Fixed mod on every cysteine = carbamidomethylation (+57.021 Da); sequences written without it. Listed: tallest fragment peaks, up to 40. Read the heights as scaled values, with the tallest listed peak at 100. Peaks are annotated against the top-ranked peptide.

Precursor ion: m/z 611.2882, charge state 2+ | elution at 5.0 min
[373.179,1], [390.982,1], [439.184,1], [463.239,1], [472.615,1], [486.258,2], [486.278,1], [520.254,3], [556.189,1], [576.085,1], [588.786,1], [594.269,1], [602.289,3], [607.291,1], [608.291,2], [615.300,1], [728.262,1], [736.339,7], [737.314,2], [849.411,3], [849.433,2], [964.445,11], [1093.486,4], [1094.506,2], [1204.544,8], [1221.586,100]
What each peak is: 463.239 is y4, 520.254 is y5 +G, 607.291 is y6 +S, 736.339 is y7 +E, 849.411 is y8 +I, 964.445 is y9 +D, 1093.486 is y10 +E, 373.179 is b3 +KED, 486.258 is b4 +I, 615.300 is b5 +E, 602.289 is precursor-H2O 2+, 1221.586 is precursor
Proposed peptide: KEDIESGSNSR
Confidence in the match: almost certain
Modified residues: none; Elemental formula: C47H80N16O22; Precursor mass error: -1.2 ppm; Matched intensity: 84%; Bonds covered: 7 of 10; Measured neutral mass: 1220.562 Da; Order not fixed by the main ion series: S8-R11

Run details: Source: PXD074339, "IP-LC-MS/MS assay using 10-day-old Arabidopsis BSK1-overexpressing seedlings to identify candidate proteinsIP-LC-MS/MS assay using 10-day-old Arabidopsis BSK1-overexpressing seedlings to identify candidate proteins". Sample source (organism): Arabidopsis thaliana. Proteolytic enzyme: trypsin. Run on timsTOF Pro, fragmented with CID.